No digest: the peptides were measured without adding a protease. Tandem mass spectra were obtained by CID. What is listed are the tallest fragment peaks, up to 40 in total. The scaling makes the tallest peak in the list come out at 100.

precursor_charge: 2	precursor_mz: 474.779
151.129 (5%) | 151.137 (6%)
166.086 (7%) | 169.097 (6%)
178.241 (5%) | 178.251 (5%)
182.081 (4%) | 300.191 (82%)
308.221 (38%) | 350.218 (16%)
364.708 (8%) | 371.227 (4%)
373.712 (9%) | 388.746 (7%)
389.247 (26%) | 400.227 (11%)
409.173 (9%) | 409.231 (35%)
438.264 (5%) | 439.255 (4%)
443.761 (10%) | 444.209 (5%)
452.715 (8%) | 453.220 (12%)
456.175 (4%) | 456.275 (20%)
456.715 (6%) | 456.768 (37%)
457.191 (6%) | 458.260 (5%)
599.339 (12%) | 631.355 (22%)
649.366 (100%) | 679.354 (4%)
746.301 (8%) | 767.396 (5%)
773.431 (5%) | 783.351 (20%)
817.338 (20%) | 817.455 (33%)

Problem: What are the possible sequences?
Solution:
1. IHVPTTPAL (confidence 99%)

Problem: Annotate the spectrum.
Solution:
649.366,b6+
300.191,y3+
409.231,b8++
817.455,b8+
631.355,b6-H2O+
350.218,b3+
599.339,y6+
400.227,b8-H2O++
373.712,b7++
364.708,b7-H2O++
169.097,int(PA)

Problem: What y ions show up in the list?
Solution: y3 and y6.